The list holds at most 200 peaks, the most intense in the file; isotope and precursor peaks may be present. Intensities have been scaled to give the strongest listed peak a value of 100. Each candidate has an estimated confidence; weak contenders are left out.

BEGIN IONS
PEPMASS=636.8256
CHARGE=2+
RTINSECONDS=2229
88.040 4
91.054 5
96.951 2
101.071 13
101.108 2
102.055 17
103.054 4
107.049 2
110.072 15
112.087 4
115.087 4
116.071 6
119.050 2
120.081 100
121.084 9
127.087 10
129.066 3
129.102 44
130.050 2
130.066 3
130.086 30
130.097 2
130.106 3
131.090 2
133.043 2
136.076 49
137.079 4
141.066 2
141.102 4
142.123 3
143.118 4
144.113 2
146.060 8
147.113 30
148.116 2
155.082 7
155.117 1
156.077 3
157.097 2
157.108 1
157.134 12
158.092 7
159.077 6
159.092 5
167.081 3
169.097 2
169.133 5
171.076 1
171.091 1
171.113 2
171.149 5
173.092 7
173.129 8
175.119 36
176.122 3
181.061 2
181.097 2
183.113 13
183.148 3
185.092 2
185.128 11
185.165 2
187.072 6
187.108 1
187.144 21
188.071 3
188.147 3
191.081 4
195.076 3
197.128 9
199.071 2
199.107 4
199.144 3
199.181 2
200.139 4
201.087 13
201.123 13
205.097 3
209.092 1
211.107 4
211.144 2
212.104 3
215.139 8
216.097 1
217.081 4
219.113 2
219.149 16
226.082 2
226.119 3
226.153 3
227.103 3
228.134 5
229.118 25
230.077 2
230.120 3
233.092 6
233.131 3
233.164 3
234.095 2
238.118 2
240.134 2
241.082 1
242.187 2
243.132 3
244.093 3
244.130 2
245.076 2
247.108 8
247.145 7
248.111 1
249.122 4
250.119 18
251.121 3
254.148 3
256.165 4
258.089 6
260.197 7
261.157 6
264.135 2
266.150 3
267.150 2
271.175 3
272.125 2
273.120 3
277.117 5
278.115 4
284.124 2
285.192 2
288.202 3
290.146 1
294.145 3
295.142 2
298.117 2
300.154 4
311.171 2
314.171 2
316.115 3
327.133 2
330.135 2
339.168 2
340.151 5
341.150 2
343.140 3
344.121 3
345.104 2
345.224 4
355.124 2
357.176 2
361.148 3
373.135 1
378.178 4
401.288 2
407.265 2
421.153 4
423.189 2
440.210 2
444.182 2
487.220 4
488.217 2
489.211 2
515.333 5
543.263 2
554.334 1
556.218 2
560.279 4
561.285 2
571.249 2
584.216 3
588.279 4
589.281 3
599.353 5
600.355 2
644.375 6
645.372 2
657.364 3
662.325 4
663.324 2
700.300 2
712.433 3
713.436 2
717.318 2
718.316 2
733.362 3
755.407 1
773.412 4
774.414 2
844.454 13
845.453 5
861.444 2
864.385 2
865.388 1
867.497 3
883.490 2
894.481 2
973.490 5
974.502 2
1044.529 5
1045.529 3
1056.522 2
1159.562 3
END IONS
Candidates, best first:
  LDAEAEENLLR (99%)
Modified residues: none
Formula: C53H89N15O21
Calculated monoisotopic mass: 1271.6357 Da
Explained intensity: 18%
Bonds covered: 10 of 10
Assignments: y1+ at 175.12; b2+ at 229.12; E immonium at 102.06; a2+ at 201.12; y7+ at 844.45; y1-NH3+ at 158.09; y5+ at 644.38; y9+ at 1044.53; y7+ iso1 at 845.45; y4+ at 515.33; y8+ at 973.49; b2-H2O+ at 211.11; y6+ at 773.41; D immonium at 88.04; R-NH3 immonium at 112.09; b3+ at 300.15; y2-NH3+ at 271.18; y10+ at 1159.56; y2+ at 288.20; b2+ iso1 at 230.12; y9+ iso1 at 1045.53; y1+ iso1 at 176.12; y8+ iso1 at 974.50; y6+ iso1 at 774.41; y3+ at 401.29; y5-NH3++ at 314.17; y1-H2O+ at 157.11; y6-H2O+ at 755.41

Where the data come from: The sample was digested using trypsin. How were the ions fragmented? By HCD.